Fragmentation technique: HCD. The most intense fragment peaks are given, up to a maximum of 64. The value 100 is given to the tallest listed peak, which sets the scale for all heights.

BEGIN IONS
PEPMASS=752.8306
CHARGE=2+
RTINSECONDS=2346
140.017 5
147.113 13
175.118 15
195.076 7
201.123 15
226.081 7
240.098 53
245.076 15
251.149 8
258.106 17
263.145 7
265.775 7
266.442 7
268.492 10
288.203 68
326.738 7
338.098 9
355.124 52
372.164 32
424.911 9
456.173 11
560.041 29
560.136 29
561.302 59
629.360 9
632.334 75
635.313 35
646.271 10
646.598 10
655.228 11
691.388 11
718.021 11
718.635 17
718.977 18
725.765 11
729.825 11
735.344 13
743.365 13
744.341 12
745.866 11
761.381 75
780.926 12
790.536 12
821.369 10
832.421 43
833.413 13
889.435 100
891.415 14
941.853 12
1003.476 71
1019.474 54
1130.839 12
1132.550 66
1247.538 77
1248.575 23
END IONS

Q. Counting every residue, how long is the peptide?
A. The peptide is 14 residues long.

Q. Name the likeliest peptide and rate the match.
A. EQDENGAEASADLR (0.99)

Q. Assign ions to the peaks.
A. 889.435 (y(9)+) | 1247.538 (y(12)+) | 632.334 (y(6)+) | 761.381 (y(7)+) | 1003.476 (y(10)+) | 288.203 (y(2)+) | 561.302 (y(5)+) | 240.098 (b(2)-H2O+) | 355.124 (b(3)-H2O+) | 832.421 (y(8)+) | 258.106 (b(2)+) | 245.076 (internal-DE) | 175.118 (y(1)+) | 743.365 (y(7)-H2O+) | 744.341 (y(7)-NH3+) | 655.228 (b(6)-H2O+)

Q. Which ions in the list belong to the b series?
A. b2.

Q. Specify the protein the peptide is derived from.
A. Moesin (MSN, P26038), residues 482 to 495.